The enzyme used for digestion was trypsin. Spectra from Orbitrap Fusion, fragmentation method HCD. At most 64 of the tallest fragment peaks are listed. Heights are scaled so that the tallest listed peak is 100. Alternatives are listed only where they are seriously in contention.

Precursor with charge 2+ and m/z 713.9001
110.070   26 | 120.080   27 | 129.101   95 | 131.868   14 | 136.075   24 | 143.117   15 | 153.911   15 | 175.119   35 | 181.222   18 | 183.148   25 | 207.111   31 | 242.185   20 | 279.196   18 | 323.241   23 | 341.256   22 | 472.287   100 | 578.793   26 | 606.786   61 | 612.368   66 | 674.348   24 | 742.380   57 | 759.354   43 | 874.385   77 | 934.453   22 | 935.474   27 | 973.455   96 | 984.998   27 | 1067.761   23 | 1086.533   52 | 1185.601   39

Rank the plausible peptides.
{"KLVIVN[+0.9840]GDDPLSR": 0.99}

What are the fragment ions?
175.119 y1
472.287 y4
759.354 y7
874.385 y8
973.455 y9
1086.533 y10
1185.601 y11
242.185 b2
341.256 b3
323.241 b3-H2O